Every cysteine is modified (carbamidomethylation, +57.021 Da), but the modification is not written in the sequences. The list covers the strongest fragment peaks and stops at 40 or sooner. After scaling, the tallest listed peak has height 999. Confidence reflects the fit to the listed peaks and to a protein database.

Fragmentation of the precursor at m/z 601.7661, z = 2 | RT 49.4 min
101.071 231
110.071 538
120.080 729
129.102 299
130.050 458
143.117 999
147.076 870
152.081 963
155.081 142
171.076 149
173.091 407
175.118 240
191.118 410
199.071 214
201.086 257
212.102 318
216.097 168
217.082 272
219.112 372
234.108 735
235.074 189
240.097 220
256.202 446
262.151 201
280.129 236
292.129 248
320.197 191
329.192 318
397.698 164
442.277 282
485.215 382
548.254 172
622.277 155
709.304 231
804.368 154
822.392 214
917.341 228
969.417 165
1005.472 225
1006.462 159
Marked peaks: [(101.071, "immonium Q"), (110.071, "immonium H"), (120.080, "immonium F"), (130.050, "y1-NH3"), (147.076, "y1"), (173.091, "a2"), (201.086, "b2"), (216.097, "y2-H2O"), (217.082, "y2-NH3"), (234.108, "y2"), (235.074, "internal-M[+15.9949]S"), (485.215, "b4"), (622.277, "b5"), (709.304, "b6"), (804.368, "b7-H2O"), (822.392, "b7"), (969.417, "b8")]
Best match: AEFHHSIM[+15.9949]SQ, 0.99
PTMs: oxidation on M8
Molecular formula: C51H75N15O17S
Precursor error: -0.8 ppm
Matched intensity: 46%
Bonds covered: 7 of 9
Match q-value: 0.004
Species: Homo sapiens
Precursor neutral mass: 1201.518 Da
Termini: one end was not made by the enzyme
Residues the ladder does not order: A1-E2, F3-H4

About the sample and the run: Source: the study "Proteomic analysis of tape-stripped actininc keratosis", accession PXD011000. Sample origin: Homo sapiens. The sample: material: tape-stripped skin stratum corneum; clinical group: normal skin. Proteins were proteolysed with trypsin. MS2 spectra: HCD, acquired on Q Exactive.